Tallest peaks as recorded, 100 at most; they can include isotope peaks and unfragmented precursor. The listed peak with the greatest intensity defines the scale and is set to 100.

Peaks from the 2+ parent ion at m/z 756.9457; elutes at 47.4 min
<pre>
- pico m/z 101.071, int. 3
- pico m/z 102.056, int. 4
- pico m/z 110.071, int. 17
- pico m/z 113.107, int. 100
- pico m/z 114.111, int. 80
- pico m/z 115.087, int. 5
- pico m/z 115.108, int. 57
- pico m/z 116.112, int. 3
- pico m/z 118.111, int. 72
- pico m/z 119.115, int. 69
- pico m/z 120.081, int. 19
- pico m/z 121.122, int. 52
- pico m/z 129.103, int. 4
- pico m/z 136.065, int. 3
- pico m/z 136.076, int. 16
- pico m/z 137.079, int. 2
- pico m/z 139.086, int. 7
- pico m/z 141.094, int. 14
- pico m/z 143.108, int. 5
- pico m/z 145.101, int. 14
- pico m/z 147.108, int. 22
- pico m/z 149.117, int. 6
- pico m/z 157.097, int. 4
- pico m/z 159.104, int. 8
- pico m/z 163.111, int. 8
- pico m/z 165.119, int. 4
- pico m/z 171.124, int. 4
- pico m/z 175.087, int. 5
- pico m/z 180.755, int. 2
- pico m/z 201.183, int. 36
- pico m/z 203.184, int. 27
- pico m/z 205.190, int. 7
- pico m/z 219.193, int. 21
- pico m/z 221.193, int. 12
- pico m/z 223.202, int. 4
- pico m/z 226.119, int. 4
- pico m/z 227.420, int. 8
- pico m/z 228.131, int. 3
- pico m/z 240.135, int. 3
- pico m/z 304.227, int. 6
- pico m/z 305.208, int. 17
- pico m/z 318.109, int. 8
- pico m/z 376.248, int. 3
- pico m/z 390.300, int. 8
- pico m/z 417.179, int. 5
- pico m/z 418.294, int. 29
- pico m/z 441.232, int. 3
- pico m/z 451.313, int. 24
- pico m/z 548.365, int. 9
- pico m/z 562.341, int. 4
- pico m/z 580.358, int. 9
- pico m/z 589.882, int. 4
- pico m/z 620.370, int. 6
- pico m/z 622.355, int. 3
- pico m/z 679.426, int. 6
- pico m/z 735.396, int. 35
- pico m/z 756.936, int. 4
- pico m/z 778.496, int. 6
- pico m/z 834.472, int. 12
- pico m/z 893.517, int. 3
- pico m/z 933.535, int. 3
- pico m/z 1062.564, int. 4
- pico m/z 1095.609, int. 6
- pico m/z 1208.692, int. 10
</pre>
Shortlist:
1. [iTRAQ8plex]-IW[Oxidation]DVVEK[iTRAQ8plex] (confidence 90%)
PTMs: an iTRAQ 8-plex tag on the N-terminus, oxidation on W2 and an iTRAQ 8-plex tag on K7
Formula: C56[13C]14H113N15[15N]2O19
Precursor error: -2.7 ppm
Intensity explained: 62%
Backbone bonds with an ion: 6 of 6
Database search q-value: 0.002
Neutral mass: 1511.877 Da
Order not fixed by the main ion series: none
Interpreted peaks: [(102.06, "immonium E"), (113.11, "reporter ion"), (114.11, "reporter ion"), (115.11, "reporter ion"), (116.11, "reporter ion"), (118.11, "reporter ion"), (119.12, "reporter ion"), (121.12, "reporter ion"), (390.30, "a1"), (418.29, "b1"), (451.31, "y1"), (562.34, "y2-H2O"), (580.36, "y2"), (620.37, "b2"), (679.43, "y3"), (735.40, "b3"), (778.50, "y4"), (834.47, "b4"), (893.52, "y5"), (933.54, "b5"), (1062.56, "b6"), (1095.61, "y6")]

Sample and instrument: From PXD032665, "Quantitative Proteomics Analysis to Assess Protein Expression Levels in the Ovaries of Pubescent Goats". Sample: Capra hircus. Experimental condition: strain: Anhui white goat; material: ovary; itraq mix: prepubertal and pubertal ovaries. For digestion, trypsin was used. Which instrument? Q Exactive HF.